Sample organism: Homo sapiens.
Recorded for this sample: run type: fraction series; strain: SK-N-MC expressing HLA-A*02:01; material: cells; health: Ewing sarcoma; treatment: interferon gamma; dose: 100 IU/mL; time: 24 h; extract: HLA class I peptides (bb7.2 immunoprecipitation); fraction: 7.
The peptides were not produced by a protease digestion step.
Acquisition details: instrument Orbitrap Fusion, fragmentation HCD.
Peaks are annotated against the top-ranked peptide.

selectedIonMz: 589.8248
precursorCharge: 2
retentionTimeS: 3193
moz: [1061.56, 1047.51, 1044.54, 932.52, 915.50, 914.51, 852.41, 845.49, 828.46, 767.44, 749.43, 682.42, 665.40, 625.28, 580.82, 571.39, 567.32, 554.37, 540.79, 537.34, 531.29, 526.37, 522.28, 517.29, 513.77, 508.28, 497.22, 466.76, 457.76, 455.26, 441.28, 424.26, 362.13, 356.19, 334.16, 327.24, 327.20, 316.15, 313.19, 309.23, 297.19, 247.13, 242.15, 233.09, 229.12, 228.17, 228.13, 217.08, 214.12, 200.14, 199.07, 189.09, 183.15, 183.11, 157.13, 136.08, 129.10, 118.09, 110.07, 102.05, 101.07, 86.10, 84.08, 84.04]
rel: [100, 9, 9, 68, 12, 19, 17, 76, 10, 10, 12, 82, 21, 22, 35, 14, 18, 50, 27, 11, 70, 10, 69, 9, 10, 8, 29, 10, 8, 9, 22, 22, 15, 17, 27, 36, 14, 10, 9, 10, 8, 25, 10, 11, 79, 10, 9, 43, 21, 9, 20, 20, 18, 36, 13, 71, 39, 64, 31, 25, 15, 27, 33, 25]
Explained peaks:
m/z 118.09: y1
m/z 247.13: y2
m/z 334.16: y3
m/z 497.22: y4
m/z 625.28: y5
m/z 852.41: y7
m/z 228.17: b2
m/z 327.24: b3
m/z 441.28: b4
m/z 554.37: b5
m/z 682.42: b6
m/z 845.49: b7
m/z 932.52: b8
m/z 466.76: b8++
m/z 1061.56: b9
m/z 531.29: b9++
m/z 229.12: y2-H2O
m/z 316.15: y3-H2O
m/z 309.23: b3-H2O
m/z 424.26: b4-NH3
m/z 537.34: b5-NH3
m/z 665.40: b6-NH3
m/z 828.46: b7-NH3
m/z 914.51: b8-H2O
m/z 915.50: b8-NH3
m/z 457.76: b8-H2O++
m/z 1044.54: b9-NH3
m/z 522.28: b9-H2O++
m/z 526.37: a5
m/z 580.82: precursor-H2O++
m/z 189.09: SE-CO internal
m/z 199.07: SE-H2O internal
m/z 200.14: NL-CO internal
m/z 214.12: VN internal
m/z 217.08: SE internal
m/z 228.13: NL internal
m/z 242.15: LQ internal
m/z 313.19: VVN internal
m/z 327.20: VNL internal
m/z 356.19: NLQ internal
m/z 455.26: VNLQ internal
m/z 84.04: immonium E-H2O
m/z 84.08: immonium K-NH3
m/z 86.10: immonium L/I
m/z 101.07: immonium Q
m/z 102.05: immonium E
m/z 136.08: immonium Y
Proposed peptide: KVVNLQYSEV
Assignment confidence: 0.99
Close rivals: none
Modified residues: none | Molecular formula: C53H87N13O17 | Error: +0.6 ppm | Backbone bonds with an ion: 8 of 9 | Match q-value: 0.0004 | Protein match: Protein yippee-like 5 (YPEL5, P62699) | Stretches of unproven order: K1-V2